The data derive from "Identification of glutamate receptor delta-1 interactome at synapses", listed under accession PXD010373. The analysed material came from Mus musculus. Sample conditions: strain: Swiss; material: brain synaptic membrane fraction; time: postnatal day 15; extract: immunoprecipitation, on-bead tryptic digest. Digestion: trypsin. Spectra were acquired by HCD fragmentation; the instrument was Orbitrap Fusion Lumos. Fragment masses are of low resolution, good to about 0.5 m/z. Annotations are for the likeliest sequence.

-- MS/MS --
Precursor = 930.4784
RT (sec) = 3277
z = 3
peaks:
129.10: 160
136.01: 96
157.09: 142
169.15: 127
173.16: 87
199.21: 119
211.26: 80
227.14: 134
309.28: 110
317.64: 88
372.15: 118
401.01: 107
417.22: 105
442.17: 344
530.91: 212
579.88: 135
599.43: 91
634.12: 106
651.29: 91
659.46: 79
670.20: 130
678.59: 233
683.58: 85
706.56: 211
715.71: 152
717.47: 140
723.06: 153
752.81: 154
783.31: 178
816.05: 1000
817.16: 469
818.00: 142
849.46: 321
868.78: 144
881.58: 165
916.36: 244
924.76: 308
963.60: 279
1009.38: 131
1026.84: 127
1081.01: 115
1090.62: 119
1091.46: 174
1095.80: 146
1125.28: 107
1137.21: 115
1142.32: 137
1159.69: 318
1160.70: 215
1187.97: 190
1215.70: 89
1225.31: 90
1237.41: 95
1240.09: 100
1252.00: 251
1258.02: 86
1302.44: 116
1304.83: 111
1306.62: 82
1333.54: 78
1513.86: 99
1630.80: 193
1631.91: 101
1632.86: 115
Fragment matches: 1090.62 = y10, 1630.80 = y15, 816.05 = y15++, 1081.01 = y20++, 1187.97 = y22++ +DV, 1252.00 = y23++ +K, 1159.69 = b11, 442.17 = y4-NH3, 670.20 = b13-H2O++, 530.91 = b10++ or b5, 924.76 = parent-H2O+++, 1160.70 = b11 M+1, 1631.91 = y15 M+1
Best hit: TSVKDVADFPVPTQDVTTADDKQALK
P(correct): 90%
Other candidates: none
Theoretical neutral mass: 2788.4131 Da; Share of listed intensity explained: 33%; Cleavages seen: 5 of 25; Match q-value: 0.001; Protein's organism: Mus musculus; Precursor neutral mass: 2788.413 Da